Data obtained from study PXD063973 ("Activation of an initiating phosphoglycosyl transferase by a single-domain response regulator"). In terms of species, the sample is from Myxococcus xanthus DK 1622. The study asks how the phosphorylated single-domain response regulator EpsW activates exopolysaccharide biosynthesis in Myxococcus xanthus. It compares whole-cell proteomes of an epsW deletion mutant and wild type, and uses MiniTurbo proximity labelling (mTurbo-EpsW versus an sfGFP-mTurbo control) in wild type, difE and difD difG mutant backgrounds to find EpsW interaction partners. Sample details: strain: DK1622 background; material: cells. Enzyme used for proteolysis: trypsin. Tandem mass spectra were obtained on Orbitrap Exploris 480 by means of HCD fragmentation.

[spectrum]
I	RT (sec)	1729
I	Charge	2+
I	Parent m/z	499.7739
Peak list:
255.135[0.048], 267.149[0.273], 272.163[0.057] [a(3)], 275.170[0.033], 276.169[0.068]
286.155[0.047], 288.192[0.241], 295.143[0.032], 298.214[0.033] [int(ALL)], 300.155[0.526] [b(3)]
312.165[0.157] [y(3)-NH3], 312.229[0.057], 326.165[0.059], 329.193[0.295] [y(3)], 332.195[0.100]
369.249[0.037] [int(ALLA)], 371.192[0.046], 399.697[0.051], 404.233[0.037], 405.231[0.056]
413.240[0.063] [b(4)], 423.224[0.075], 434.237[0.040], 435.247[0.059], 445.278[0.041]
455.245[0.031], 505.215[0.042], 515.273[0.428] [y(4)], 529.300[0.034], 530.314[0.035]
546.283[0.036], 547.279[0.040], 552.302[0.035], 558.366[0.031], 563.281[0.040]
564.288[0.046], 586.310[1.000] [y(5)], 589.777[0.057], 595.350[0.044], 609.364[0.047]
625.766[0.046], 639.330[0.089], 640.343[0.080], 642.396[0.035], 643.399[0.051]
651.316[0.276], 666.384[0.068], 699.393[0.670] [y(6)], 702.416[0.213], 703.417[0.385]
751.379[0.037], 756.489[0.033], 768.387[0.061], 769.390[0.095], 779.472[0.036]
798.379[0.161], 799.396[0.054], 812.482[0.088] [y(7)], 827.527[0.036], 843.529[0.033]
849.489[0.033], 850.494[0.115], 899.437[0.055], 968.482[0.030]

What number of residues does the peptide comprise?
Peptide length = 9 residues.

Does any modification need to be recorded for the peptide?
No.

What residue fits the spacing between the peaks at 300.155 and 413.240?
Taking the difference yields 113.085, in agreement with leucine or isoleucine (L/I), residue mass 113.084.

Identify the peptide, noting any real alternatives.
DALLAWPGR (99%)

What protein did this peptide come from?
Uncharacterized protein (MXAN_5175, Q1D1Z5), residues 654 to 662.